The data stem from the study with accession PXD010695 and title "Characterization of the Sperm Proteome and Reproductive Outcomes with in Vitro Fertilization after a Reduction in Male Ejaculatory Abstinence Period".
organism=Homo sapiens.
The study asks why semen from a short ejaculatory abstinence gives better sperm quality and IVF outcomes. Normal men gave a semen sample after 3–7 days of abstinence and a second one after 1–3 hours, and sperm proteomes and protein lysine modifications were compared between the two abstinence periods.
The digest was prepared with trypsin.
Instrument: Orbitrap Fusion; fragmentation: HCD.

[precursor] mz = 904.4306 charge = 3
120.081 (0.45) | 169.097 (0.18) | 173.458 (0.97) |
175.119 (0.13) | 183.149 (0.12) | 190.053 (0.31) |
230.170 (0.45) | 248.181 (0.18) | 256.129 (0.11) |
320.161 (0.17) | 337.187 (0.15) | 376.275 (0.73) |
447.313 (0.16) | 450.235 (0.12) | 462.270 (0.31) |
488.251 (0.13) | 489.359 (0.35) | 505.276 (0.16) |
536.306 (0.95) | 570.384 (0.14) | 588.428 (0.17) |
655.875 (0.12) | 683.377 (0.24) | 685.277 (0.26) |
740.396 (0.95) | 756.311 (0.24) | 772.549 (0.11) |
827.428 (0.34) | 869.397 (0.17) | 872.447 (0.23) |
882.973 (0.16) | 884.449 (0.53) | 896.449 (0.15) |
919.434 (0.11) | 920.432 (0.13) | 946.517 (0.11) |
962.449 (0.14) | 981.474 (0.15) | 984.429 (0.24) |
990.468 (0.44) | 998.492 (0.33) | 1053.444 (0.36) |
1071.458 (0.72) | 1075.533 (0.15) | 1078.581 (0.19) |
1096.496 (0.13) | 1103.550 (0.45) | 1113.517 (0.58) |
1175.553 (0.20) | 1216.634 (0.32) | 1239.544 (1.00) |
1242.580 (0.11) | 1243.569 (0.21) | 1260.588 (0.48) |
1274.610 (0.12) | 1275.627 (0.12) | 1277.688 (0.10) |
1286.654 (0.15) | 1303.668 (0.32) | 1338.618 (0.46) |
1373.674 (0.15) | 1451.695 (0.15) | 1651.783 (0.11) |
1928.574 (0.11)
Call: [+42.0106]-M[+15.9949]FNPHALDSPAVIFDNGSGFC[+57.0215]K[+229.1629]
P(correct): 0.99
Calculated mass: 2710.2722 Da
Mass error: -0.8 ppm
Matched intensity: 62%
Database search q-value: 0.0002
From protein: Actin-related protein T2 (ACTRT2, Q8TDY3)
Organism: Homo sapiens
Measured neutral mass: 2710.270 Da
Fragment ions: y1 at 376.275; y2 at 536.306; y3 at 683.377; y4 at 740.396; y5 at 827.428; y6 at 884.449; y7 at 998.492; y8 at 1113.517; y9 at 1260.588; y10 at 1373.674; b1 at 190.053; b5 at 685.277; b6 at 756.311; b7 at 869.397; b8 at 984.429; b9 at 1071.458; b11 at 1239.544; b12 at 1338.618; b13 at 1451.695; y7-17 at 981.474; y8-17 at 1096.496; y9-18 at 1242.580; y9-17 at 1243.569; b8-64 at 920.432; b9-18 at 1053.444; b11-64 at 1175.553; b12-64 at 1274.610; int(PA) at 169.097; int(SPA) at 256.129; imm F at 120.081; intact tag at 230.170